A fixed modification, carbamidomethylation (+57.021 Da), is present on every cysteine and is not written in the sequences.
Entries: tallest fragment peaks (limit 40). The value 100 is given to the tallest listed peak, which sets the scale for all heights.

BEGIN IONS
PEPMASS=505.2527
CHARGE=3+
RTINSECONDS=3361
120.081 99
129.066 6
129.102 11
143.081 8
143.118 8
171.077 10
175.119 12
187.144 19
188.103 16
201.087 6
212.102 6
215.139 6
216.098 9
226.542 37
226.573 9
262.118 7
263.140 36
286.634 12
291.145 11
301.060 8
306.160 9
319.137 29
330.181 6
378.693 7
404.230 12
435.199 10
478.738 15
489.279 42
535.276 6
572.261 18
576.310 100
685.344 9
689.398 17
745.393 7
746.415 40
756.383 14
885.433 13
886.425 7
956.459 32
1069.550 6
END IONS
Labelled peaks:
- 175.12: y1+ +R
- 306.16: y2+ +M
- 435.20: y3+ +E
- 572.26: y4+ +H
- 286.63: y4++
- 685.34: y5+ +L
- 756.38: y6+ +A
- 378.69: y6++
- 885.43: y7+ +E
- 956.46: y8+ +A
- 478.74: y8++
- 1069.55: y9+ +I
- 535.28: y9++
- 216.10: b2+ +NT
- 188.10: a2+
Top candidate: NTQTIAEALHEMR, confident, 99%
Molecular formula: C62H104N20O22S | Organism: Fervidobacterium changbaicum | Residues whose order the peaks leave open: N1-T2, Q3-T4

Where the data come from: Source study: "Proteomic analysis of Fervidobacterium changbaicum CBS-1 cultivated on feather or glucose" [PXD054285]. The specimen is from Fervidobacterium changbaicum. Experimental condition: strain: CBS-1; genome: CP026721. The protease used was trypsin. The mass spectrometer used for acquisition was Orbitrap Exploris 480.